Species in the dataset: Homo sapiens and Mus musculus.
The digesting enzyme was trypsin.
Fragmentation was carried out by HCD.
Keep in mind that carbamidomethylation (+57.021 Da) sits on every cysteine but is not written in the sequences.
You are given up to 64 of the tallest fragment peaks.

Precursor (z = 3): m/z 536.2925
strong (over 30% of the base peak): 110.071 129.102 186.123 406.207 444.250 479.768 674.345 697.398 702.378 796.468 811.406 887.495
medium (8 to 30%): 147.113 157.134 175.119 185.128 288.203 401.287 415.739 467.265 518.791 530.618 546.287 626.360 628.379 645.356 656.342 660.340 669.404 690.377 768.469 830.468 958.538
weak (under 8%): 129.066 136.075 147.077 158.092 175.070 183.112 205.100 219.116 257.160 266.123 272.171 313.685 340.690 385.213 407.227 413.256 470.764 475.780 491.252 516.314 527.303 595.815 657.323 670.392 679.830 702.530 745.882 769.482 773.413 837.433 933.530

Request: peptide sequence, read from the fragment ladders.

Precursor: m/z 536.2925; charge: 3+; neutral mass: 1605.856 Da.

y series, read from the C-terminus, starting from water plus a proton (19.018):
y1 175.119: +156.101 = R
y2 288.203: +113.084 = L/I
y4 546.287: +258.084 = tentatively E + E
y5 674.345: +128.058 = Q
y6 811.406: +137.061 = H
Step from the final y ion to the whole peptide (MH+): 795.46 = an open gap

b series, read from the N-terminus, beginning at a proton (1.007):
b? 385.213: +384.206 = an open gap
b? 626.360: +241.147 = maybe L/I + Q; order not shown
b? 697.398: +71.038 = A
b? 796.468: +99.070 = V
b? 933.530: +137.062 = H

The steps fix [gap 384.206][gap 241.147]AVHQ[gap 258.084]LR, where a mass stands for residues that they leave open. Mass does not tell L from I, so L stands for either.

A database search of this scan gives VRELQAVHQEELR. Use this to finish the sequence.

Gap 384.206 -> VRE (384.212)
Gap 241.147 -> LQ (241.143)
Gap 258.084 -> EE (258.085)
Calculated mass 1605.859 Da; observed 1605.856 Da.

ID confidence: 99%
Peak labels: 110.071 (H immonium), 158.092 (y1-NH3), 175.119 (y1), 288.203 (y2), 313.685 (b5++), 340.690 (b6-NH3++), 385.213 (b3), 406.207 (y6++), 467.265 (b8++), 491.252 (y8++), 530.618 (prec-NH3+++), 546.287 (y4), 595.815 (b10++), 626.360 (b5), 656.342 (y5-H2O), 657.323 (y5-NH3), 660.340 (b11++), 669.404 (a6), 674.345 (y5), 697.398 (b6), 745.882 (y12-NH3++), 768.469 (a7), 796.468 (b7), 811.406 (y6), 933.530 (b8)